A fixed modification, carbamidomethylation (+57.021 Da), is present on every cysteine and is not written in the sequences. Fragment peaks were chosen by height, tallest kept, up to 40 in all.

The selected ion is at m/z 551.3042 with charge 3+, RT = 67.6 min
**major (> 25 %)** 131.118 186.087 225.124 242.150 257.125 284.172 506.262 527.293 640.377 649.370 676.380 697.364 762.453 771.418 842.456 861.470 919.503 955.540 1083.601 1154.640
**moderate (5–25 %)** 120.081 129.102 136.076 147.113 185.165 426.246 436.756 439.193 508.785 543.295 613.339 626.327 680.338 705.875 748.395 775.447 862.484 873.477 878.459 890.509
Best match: LQNAAAGALAMLTAAHK
Certainty: 99%
Other candidates: none
Modifications: none
Precursor error: +1.9 ppm
Intensity explained: 62%
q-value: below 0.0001
From protein: Protein unc-45 homolog B (Unc45b, Q8CGY6)
Location: 820-836
Species: Mus musculus
Neutral mass: 1650.891 Da
Order taken from the database: L1-Q2, N3-A4
Peak labels: y1 147.113; y2 284.172; y4 426.246; y5 527.293; y6 640.377; y7 771.418; y8 842.456; y9 955.540; y11 1083.601; y12 1154.640; y13²⁺ 613.339; y15²⁺ 705.875; b2 242.150; b7 626.327; b8 697.364; y1-H2O 129.102; b2-NH3 225.124; b8-NH3 680.338; internal NA 186.087; internal NAA 257.125

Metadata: The sample comes from Mus musculus. The proteins underwent trypsin digestion. Instrument: Orbitrap Exploris 480; fragmentation: HCD.